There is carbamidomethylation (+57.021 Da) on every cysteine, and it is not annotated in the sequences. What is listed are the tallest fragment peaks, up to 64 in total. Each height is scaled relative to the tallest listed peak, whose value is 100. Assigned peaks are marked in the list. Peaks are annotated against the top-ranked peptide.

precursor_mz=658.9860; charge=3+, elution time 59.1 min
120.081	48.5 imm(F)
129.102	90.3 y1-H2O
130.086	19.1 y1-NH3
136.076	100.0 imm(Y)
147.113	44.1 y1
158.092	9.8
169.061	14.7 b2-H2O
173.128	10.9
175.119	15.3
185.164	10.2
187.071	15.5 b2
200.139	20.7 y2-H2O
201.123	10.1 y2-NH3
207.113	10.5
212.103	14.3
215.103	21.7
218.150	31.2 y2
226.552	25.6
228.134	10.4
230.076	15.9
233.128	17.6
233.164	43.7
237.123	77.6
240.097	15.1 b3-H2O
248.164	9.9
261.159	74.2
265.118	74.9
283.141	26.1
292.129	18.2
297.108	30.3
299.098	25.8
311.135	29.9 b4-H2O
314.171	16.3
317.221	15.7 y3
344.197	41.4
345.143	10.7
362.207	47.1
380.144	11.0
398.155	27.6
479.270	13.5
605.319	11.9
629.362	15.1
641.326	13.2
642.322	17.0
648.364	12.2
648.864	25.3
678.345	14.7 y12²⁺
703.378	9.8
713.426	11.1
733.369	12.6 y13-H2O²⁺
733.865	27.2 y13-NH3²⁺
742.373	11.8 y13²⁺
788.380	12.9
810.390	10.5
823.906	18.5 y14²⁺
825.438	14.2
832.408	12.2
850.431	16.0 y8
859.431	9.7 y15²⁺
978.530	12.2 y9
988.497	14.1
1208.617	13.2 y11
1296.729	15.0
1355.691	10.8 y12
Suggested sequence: EGAAYQFTEKDDFGVVAK
Match confidence: 99%
Modifications: none
Mass error: -0.5 ppm
Cleavages seen: 11 of 17
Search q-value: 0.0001
From protein: pullulanase (Ferpe_1793, H9UEA3)
Species: Fervidobacterium pennivorans
Observed mass: 1973.936 Da
Residues the ladder does not order: E1-G2, T8-E9, D11-V15

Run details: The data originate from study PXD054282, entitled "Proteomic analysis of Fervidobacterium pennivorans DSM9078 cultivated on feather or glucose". Sample source (organism): Fervidobacterium pennivorans DSM 9078. Recorded for this sample: strain: DSM 9078; genome: CP003260. Protein cleavage by trypsin. Tandem mass spectra were obtained on Orbitrap Exploris 480.